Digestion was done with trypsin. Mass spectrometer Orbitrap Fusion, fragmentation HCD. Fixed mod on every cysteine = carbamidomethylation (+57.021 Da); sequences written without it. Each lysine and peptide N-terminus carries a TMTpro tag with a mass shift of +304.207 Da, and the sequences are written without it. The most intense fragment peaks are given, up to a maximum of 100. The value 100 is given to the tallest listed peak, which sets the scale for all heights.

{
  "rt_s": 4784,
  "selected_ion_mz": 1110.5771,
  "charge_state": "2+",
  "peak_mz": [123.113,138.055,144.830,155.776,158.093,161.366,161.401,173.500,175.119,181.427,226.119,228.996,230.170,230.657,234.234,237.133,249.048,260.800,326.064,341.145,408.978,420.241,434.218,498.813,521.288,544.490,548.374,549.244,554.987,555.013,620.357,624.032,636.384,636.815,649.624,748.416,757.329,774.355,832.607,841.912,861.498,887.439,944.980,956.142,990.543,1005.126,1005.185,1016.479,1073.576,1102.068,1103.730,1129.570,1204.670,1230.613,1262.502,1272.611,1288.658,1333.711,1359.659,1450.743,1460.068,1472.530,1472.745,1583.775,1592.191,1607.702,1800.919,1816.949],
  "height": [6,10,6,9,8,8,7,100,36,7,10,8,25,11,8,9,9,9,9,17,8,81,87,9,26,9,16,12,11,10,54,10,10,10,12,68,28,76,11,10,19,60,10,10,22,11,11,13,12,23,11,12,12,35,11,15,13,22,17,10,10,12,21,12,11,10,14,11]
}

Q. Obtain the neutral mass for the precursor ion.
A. The m/z less the proton mass (1.00728), all multiplied by 2, is 2219.140 Da.

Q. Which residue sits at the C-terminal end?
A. Arginine [R].

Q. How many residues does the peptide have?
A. 16 residues in total.

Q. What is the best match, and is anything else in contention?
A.
- DTVQLETLELPQDCVR: confident

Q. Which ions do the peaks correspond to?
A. 434.218 = y3+; 420.241 = b1+; 774.355 = y6+; 748.416 = b4+; 887.439 = y7+; 620.357 = b3+; 175.119 = y1+; 1230.613 = y10+; 757.329 = y6-NH3+; 521.288 = b2+; 1102.068 = prec-NH3++; 1333.711 = b9+; 990.543 = b6+; 1472.745 = y12+; 861.498 = b5+; 341.145 = internal PQD; 1359.659 = y11+; 1800.919 = y15+; 1016.479 = y8+; 1204.670 = b8+; 1583.775 = y13-NH3+; 1129.570 = y9+; 549.244 = y4+; 1073.576 = b7-H2O+; 226.119 = internal PQ; 158.093 = y1-NH3+

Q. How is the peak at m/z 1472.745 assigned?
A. That's y12+ at m/z 1472.745, in other words the last 12 residues (LETLELPQDCVR), charge 1+.

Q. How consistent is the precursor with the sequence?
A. Theory gives m/z 1110.5787; the error is then -1.4 ppm.